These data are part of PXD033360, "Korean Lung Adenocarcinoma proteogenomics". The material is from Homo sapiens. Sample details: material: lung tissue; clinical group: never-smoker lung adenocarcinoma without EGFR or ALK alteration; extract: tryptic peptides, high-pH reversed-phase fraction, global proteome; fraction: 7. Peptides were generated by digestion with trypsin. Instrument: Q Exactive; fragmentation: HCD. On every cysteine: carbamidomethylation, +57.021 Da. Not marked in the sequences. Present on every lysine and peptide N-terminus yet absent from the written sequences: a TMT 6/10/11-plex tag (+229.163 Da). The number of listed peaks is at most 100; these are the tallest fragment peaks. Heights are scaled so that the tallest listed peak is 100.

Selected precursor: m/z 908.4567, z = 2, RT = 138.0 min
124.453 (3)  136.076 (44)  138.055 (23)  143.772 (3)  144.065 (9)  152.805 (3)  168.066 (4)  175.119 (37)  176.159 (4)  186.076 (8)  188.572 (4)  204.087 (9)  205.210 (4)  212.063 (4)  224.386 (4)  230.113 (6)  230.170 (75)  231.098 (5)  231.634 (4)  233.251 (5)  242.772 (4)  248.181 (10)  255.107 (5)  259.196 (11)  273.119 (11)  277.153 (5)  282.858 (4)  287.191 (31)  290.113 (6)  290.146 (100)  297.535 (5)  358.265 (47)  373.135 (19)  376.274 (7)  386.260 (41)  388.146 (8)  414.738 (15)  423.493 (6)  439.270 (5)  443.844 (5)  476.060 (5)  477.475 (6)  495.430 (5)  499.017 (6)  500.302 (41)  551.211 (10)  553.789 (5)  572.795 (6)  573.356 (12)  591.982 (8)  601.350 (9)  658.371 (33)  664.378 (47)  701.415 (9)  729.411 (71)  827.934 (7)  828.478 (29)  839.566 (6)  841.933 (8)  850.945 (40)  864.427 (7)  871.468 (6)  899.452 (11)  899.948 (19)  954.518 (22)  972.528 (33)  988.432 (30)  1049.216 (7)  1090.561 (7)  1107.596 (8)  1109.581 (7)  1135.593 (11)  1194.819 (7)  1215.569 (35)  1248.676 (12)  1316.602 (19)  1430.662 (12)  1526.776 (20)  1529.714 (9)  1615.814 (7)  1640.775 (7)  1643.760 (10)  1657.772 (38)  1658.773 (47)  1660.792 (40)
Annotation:
mz,ion
136.076,Y immonium
230.113,int(TGA)
230.170,cleaved tag
259.196,a1
273.119,y2-NH3
277.153,int(YI)
287.191,b1
290.146,y2
358.265,a2
386.260,b2
388.146,y3-NH3
500.302,b3
551.211,y4-NH3
573.356,a4
601.350,b4
658.371,b5
701.415,a6
729.411,b6
828.478,b7
841.933,b14²⁺
899.452,prec-H2O²⁺
899.948,prec-NH3²⁺
954.518,b9-H2O
972.528,b9
988.432,y8
1107.596,a10
1135.593,b10
1215.569,y11
1248.676,b11
1316.602,y12
1430.662,y13
1526.776,b13
1529.714,y14
Candidate: GVNTGAVGSYIYDRD
Estimated probability: 0.99
Modified residues: only the fixed ones
Molecular formula: C76[13C]4H123N20[15N]O27
Share of listed intensity explained: 60%
Bonds covered: 12 of 14
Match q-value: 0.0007
Species: Homo sapiens
Measured neutral mass: 1814.899 Da